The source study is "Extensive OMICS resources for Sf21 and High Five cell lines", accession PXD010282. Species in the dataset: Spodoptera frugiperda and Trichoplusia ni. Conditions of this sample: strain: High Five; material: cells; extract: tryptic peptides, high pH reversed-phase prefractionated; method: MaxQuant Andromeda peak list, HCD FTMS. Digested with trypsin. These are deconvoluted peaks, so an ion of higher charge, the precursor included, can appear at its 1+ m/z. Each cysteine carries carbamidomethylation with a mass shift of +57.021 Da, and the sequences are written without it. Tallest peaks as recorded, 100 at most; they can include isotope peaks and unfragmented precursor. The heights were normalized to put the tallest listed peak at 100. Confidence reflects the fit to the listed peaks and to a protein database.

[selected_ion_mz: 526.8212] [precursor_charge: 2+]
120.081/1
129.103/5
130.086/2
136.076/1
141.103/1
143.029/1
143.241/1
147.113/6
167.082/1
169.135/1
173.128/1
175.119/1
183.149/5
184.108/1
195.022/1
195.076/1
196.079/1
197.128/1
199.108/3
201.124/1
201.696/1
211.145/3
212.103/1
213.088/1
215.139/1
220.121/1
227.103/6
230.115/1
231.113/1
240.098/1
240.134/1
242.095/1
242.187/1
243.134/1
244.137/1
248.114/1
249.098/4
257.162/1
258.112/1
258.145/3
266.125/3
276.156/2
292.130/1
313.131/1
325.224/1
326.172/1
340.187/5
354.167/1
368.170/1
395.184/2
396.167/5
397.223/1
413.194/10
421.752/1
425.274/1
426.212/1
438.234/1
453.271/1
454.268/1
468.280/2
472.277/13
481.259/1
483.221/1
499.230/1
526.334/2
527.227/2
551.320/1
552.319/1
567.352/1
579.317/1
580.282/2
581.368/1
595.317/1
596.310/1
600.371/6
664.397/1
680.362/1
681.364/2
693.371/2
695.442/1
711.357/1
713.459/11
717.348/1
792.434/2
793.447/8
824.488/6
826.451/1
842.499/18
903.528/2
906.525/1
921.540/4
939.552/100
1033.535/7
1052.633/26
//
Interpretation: LPELKPVEK [99%]
Explained intensity: 75%
Bond coverage: 7 of 8
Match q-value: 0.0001
Precursor neutral mass: 1051.628 Da
Residues whose order the peaks leave open: P6-V7
Matched peaks:
y1: 147.113
y2: 276.156
y4: 472.277
y5: 600.371
y6: 713.459
y7: 842.499
y7^2: 421.752
y8: 939.552
b2: 211.145
b3: 340.187
b4: 453.271
b5: 581.368
b8: 906.525
y1-18: 129.103
y1-17: 130.086
y2-18: 258.145
y4-18: 454.268
y6-18: 695.442
y7-18: 824.488
y8-18: 921.540
a2: 183.149
a4: 425.274
parent: 1052.633
int(PV-28): 169.135
int(PV): 197.128
int(PE-28): 199.108
int(EL-28): 215.139
int(PE): 227.103
int(LK): 242.187
int(EL): 243.134
int(KPV): 325.224
int(PVE): 326.172
int(PELK): 468.280
int(EL) isotope: 244.137